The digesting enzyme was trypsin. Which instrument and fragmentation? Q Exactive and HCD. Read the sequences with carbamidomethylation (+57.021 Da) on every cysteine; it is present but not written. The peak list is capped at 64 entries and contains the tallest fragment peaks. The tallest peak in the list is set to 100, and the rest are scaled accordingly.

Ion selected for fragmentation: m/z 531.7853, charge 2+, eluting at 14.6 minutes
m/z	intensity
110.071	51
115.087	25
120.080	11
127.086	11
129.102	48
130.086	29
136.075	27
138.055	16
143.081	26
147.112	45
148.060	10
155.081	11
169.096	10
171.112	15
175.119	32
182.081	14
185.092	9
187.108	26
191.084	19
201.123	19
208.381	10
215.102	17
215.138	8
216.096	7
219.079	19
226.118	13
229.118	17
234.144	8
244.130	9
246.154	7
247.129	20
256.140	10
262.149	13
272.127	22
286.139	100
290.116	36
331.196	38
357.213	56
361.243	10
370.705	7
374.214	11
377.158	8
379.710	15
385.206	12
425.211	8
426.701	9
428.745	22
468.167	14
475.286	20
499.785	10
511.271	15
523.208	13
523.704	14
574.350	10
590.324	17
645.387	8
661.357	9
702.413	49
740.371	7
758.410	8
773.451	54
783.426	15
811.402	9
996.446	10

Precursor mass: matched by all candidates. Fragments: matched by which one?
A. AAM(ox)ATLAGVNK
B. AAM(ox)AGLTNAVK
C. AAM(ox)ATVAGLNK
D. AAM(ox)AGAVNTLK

D: AAM(ox)AGAVNTLK.

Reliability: almost certain, 99%
What each peak is: 147.112: y1 | 361.243: y3 | 475.286: y4 | 574.350: y5 | 645.387: y6 | 702.413: y7 | 773.451: y8 | 143.081: b2 | 290.116: b3 | 129.102: y1-H2O | 130.086: y1-NH3 | 226.118: b3-CH4SO | 425.211: b6-CH4SO | 115.087: a2 | 499.785: precursor-CH4SO(2+)